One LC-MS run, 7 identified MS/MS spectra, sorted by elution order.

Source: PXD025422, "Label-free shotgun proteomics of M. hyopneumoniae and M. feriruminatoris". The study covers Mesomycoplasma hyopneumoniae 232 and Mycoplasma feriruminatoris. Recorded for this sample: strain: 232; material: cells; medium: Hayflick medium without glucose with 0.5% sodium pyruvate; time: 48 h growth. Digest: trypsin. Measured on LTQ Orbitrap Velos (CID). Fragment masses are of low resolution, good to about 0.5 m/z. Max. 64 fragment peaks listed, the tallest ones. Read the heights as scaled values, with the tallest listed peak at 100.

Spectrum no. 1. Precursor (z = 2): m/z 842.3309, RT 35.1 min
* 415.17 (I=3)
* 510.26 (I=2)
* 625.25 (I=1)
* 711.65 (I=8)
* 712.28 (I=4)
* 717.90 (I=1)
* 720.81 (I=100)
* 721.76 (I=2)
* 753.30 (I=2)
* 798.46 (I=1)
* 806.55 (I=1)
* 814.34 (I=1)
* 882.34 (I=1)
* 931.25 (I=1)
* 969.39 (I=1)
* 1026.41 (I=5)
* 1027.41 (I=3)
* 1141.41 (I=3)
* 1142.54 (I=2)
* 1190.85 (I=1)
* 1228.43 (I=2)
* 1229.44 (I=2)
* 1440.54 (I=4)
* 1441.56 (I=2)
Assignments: 720.81 [y13++], 711.65 [y13-H2O++], 1026.41 [y9+], 1440.54 [y13+], 1141.41 [y10+], 1027.41 [y9+ M+1], 510.26 [y4+], 1441.56 [y13+ M+1], 1142.54 [y10+ M+1], 753.30 [y6+], 931.25 [b9+], 625.25 [y5+]
Plausible peptides: {"NEPN(+0.98)SN(+0.98)GSEQDSFEK": "highly likely, 95%"}
Formula: C67H98N18O33
Error: -4.2 ppm
Bond coverage: 6 of 14
Observed mass: 1682.647 Da
Residues whose order the peaks leave open: N1-E2, P3-S5, G7-E9, S12-K15

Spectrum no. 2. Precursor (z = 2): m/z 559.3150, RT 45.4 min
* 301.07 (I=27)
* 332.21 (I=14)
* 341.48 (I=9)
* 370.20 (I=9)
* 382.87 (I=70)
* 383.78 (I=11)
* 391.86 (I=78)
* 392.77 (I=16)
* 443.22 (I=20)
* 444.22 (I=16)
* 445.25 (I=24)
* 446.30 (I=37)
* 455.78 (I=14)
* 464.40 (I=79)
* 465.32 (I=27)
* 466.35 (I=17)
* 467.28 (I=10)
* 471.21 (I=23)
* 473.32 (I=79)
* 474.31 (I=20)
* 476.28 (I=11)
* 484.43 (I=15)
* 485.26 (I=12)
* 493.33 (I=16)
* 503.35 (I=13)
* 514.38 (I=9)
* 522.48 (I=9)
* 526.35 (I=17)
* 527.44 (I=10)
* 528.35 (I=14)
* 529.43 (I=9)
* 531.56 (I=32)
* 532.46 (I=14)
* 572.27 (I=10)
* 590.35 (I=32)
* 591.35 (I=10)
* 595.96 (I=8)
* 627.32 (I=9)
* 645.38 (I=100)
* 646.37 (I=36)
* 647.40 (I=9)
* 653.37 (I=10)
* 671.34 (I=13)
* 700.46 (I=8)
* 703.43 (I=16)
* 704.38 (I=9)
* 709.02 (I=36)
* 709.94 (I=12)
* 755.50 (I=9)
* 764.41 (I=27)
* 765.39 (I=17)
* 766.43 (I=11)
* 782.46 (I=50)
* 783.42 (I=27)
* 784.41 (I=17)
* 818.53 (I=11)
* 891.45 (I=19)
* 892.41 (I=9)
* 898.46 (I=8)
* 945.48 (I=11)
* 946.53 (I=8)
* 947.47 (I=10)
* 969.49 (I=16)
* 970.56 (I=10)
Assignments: 645.38 [y6+], 473.32 [y8++], 391.86 [y7++], 782.46 [y7+], 646.37 [y6+ M+1], 783.42 [y7+ M+1], 764.41 [y7-H2O+], 445.25 [y4+], 471.21 [b4+], 443.22 [a4+], 969.49 [b9+], 332.21 [y3+], 671.34 [b6+], 945.48 [y8+], 970.56 [b9+ M+1], 572.27 [b5+], 653.37 [b6-H2O+], 627.32 [y6-H2O+], 898.46 [b8+], 946.53 [y8+ M+1]
Plausible peptides: {"GLYHTVLNAK at M+2": "almost certain, 99%"}
Formula: C51H82N14O14
Bond coverage: 8 of 9
Observed mass: 1116.615 Da (M+2 peak)
Residues whose order the peaks leave open: G1-L2

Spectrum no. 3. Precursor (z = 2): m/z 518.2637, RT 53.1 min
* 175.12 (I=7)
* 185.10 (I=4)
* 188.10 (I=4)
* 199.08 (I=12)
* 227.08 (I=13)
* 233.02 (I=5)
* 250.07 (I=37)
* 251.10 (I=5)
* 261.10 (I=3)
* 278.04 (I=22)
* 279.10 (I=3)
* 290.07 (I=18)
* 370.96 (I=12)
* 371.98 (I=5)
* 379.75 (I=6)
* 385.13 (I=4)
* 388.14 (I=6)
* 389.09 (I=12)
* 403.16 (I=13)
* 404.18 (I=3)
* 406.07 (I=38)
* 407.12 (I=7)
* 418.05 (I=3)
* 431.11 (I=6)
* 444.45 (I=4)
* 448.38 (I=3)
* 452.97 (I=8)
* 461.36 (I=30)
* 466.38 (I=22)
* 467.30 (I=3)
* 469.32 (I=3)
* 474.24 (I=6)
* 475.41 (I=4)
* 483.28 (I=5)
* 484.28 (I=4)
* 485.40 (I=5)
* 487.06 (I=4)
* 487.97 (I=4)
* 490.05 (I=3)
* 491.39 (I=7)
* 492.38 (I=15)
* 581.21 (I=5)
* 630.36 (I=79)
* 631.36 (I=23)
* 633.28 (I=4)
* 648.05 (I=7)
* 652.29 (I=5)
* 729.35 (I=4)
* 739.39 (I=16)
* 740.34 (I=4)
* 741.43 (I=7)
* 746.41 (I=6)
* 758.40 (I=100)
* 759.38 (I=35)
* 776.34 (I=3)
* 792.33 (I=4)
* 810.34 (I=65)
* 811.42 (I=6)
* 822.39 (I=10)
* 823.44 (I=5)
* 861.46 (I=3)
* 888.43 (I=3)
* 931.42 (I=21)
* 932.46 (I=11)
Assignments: 758.40 [y6+], 630.36 [y5+], 406.07 [b3+], 250.07 [a2+], 759.38 [y6+ M+1], 461.36 [y7++], 631.36 [y5+ M+1], 278.04 [b2+], 290.07 [y2+], 403.16 [y3+], 389.09 [b3-NH3+], 407.12 [b3+ M+1], 175.12 [y1+], 388.14 [b3-H2O+], 746.41 [b6+], 385.13 [y3-H2O+], 729.35 [b6-NH3+], 633.28 [b5+], 861.46 [b7+], 404.18 [y3+ M+1], 261.10 [b2-NH3+]
Plausible peptides: {"NYQLNLDR": "almost certain, 99%"}
Formula: C44H70N14O15
Error: -1.6 ppm
Bond coverage: 6 of 7
Observed mass: 1034.513 Da
Cleavage: one end was not made by the enzyme
Residues whose order the peaks leave open: L4-N5

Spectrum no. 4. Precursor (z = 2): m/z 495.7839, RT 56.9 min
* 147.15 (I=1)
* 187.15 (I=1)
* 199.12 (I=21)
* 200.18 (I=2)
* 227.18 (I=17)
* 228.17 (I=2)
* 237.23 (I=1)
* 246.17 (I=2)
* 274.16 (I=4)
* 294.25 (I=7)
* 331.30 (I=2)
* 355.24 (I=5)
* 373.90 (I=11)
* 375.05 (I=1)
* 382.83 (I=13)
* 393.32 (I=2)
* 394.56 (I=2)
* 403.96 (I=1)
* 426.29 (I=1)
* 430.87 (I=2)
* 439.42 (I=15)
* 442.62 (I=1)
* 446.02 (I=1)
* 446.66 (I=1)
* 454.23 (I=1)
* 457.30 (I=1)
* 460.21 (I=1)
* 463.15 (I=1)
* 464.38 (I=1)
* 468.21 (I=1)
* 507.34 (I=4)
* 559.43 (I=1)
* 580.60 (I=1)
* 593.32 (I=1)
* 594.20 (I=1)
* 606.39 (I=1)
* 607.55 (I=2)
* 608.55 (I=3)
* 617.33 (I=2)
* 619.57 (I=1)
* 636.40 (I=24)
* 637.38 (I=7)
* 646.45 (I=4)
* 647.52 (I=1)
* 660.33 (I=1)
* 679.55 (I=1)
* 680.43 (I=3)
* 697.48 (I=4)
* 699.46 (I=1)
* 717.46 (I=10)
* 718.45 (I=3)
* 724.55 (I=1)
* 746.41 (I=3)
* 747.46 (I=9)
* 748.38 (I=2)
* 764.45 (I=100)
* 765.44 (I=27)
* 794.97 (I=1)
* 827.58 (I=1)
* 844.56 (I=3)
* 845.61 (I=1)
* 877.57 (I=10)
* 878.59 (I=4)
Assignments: 764.45 [y6+], 765.44 [y6+ M+1], 636.40 [y5+], 199.12 [a2+], 227.18 [b2+], 439.42 [y7++], 382.83 [y6++], 373.90 [y6-H2O++], 877.57 [y7+], 747.46 [y6-NH3+], 637.38 [y5+ M+1], 294.25 [y2+], 355.24 [b3+], 507.34 [y4+], 878.59 [y7+ M+1], 697.48 [b6+], 680.43 [b6-NH3+], 746.41 [y6-H2O+], 844.56 [b7+], 748.38 [y6-NH3+ M+1], 393.32 [y3+], 845.61 [b7+ M+1]
Plausible peptides: {"ILQENVFK": "almost certain, 99%"}
Formula: C46H75N11O13
Error: -1.3 ppm
Bond coverage: 7 of 7
Observed mass: 989.553 Da
Cleavage: one end was not made by the enzyme
Residues whose order the peaks leave open: none

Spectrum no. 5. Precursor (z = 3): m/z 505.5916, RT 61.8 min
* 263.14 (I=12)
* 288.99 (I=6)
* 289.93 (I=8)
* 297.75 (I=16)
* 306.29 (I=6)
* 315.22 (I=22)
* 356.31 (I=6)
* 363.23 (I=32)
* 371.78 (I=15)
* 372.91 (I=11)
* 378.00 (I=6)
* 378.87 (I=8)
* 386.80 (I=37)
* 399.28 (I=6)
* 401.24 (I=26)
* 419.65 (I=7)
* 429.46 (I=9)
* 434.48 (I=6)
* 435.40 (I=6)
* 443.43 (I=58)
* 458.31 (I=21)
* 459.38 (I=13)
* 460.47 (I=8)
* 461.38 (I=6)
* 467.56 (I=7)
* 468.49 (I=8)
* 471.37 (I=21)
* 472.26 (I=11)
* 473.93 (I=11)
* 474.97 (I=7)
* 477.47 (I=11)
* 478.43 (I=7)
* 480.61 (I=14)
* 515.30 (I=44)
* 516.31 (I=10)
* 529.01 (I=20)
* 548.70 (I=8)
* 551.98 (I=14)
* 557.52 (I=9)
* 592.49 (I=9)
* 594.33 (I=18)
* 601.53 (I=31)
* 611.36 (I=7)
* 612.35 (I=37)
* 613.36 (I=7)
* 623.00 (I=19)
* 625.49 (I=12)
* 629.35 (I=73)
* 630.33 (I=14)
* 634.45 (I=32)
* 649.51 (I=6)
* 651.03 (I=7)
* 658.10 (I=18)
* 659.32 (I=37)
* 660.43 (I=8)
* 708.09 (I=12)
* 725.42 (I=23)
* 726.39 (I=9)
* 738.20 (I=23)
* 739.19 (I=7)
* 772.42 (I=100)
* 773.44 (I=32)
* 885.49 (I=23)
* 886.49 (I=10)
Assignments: 772.42 [b6+], 629.35 [y6+], 443.43 [b7++], 515.30 [y5+], 386.80 [b6++], 659.32 [b5+], 773.44 [b6+ M+1], 401.24 [y3+], 725.42 [y7-NH3+], 885.49 [b7+], 315.22 [y6++], 458.31 [y4+], 529.01 [b9++], 623.00 [y11-H2O++], 371.78 [y7++], 630.33 [y6+ M+1], 886.49 [b7+ M+1], 516.31 [y5+ M+1], 726.39 [y7-NH3+ M+1], 557.52 [b10++], 660.43 [b5+ M+1], 611.36 [y6-H2O+], 306.29 [y6-H2O++]
Plausible peptides: {"NHPYFLINGGPER at M+1": "almost certain, 99%"}
Formula: C69H100N20O19
Bond coverage: 6 of 12
Observed mass: 1513.753 Da (M+1 peak)
Residues whose order the peaks leave open: N1-F5, P11-R13

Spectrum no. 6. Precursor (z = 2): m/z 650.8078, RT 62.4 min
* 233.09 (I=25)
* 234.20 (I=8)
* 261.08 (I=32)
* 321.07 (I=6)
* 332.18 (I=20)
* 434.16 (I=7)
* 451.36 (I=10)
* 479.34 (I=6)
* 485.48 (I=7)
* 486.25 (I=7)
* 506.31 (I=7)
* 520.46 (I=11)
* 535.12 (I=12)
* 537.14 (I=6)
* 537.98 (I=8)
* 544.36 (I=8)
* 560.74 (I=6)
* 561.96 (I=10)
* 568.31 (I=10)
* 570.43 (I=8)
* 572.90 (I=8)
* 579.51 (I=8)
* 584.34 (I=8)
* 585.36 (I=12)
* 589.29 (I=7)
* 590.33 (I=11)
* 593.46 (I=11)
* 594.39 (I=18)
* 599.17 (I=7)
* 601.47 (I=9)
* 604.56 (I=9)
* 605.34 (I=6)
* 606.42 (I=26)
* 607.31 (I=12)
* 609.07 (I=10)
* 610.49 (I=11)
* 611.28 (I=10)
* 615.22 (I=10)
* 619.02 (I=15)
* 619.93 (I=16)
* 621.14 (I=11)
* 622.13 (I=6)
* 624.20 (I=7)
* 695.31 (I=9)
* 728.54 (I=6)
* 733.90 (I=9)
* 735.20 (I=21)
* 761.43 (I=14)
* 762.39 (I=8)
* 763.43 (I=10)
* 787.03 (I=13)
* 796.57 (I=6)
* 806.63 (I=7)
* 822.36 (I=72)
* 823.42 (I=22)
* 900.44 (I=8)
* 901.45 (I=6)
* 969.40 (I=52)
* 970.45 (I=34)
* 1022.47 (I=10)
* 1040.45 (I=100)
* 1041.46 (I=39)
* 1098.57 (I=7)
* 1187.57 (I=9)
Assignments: 1040.45 [y9+], 822.36 [y7+], 969.40 [y8+], 1041.46 [y9+ M+1], 970.45 [y8+ M+1], 261.08 [b2+], 233.09 [a2+], 823.42 [y7+ M+1], 735.20 [y6+], 332.18 [b3+], 594.39 [y10++], 585.36 [y10-H2O++], 1022.47 [b9-NH3+ or y9-H2O+], 695.31 [b6+], 1187.57 [y10+], 485.48 [y8++], 589.29 [y5-NH3+], 479.34 [b4+]
Plausible peptides: {"IFAFSENETDK": "almost certain, 99%"}
Formula: C58H85N13O21
Error: +2.1 ppm
Bond coverage: 6 of 10
Observed mass: 1299.601 Da
Cleavage: one end was not made by the enzyme
Residues whose order the peaks leave open: N7-K11

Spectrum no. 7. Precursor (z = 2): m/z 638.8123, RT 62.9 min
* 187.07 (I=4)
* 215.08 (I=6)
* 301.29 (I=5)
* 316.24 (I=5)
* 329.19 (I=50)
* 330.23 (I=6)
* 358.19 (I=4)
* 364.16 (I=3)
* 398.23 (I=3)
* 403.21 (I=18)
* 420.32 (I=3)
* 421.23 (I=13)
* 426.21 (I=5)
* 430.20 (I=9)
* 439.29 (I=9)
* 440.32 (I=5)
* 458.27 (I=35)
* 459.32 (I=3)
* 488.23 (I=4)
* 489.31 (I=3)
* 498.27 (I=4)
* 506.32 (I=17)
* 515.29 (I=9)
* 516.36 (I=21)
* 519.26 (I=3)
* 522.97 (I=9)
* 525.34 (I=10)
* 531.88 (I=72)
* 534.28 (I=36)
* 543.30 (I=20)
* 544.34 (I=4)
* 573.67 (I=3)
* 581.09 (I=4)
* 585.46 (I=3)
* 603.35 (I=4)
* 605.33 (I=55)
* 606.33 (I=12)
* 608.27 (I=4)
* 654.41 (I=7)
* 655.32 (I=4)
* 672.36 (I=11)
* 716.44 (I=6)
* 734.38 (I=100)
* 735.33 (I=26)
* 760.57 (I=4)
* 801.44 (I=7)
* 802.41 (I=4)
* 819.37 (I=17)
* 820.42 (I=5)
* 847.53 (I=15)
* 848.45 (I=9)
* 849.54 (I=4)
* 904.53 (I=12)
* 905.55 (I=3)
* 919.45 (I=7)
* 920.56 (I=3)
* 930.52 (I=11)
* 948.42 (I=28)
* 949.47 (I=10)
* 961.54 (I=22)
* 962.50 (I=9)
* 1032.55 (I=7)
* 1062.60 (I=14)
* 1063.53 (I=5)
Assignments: 734.38 [y6+], 531.88 [y10++], 605.33 [y5+], 329.19 [y3+], 458.27 [y4+], 948.42 [b9+], 735.33 [y6+ M+1], 961.54 [y9+], 543.30 [b6+], 819.37 [b8+], 847.53 [y7+], 1062.60 [y10+], 904.53 [y8+], 606.33 [y5+ M+1], 930.52 [b9-H2O+], 672.36 [b7+], 949.47 [b9+ M+1], 525.34 [b6-H2O+], 430.20 [b5+], 515.29 [a6+], 522.97 [y10-H2O++], 848.45 [y7+ M+1], 962.50 [y9+ M+1], 654.41 [b7-H2O+], 801.44 [b8-H2O+], 716.44 [y6-H2O+], 820.42 [b8+ M+1], 316.24 [b3+], 1063.53 [y10+ M+1], 544.34 [b6+ M+1], 802.41 [b8-H2O+ M+1], 187.07 [a2+], 655.32 [b7-H2O+ M+1], 459.32 [y4+ M+1], 905.55 [y8+ M+1]
Plausible peptides: {"DVTGGIEFEPGR": "almost certain, 99%"}
Formula: C55H85N15O20
Error: +0.4 ppm
Bond coverage: 8 of 11
Observed mass: 1275.610 Da
Cleavage: one end was not made by the enzyme
Residues whose order the peaks leave open: D1-V2, P10-R12